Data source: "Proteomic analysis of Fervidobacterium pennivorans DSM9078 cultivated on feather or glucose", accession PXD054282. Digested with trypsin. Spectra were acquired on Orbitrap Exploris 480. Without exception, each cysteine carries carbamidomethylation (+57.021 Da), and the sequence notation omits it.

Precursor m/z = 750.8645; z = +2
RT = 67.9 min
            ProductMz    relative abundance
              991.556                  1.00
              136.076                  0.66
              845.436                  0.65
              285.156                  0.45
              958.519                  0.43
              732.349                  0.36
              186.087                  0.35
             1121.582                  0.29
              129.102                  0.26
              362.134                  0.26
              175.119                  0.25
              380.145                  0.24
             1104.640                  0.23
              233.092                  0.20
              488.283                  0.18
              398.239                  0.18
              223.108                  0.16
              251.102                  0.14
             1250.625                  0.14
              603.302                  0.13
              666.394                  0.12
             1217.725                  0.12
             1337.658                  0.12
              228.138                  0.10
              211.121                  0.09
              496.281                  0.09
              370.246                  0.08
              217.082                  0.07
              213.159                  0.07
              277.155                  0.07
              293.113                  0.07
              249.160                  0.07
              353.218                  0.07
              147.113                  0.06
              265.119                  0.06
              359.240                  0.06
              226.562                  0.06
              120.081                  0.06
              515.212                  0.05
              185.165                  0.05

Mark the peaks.
136.076: Imm-Y; 175.119: y1; 217.082: int(SE); 223.108: a2; 233.092: b2-H2O; 249.160: int(YL-CO); 251.102: b2; 265.119: int(EY-CO); 277.155: int(YL); 293.113: int(EY); 359.240: y3; 362.134: b3-H2O; 380.145: b3; 488.283: y4; 732.349: y6; 845.436: y7; 958.519: y8; 1121.582: y9; 1250.625: y10; 1337.658: y11

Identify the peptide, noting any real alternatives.
YSEYLLEDEAIR
Confidence: 99%

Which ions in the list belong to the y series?
y1, y3, y4, y6, y7, y8, y9, y10 and y11.

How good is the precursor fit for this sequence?
Error in ppm: 0.0 (calculated m/z 750.8645).

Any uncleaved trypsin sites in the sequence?
No missed sites.

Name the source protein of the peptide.
Small ribosomal subunit protein uS3 (rpsC, H9UD91), residues 28 to 39.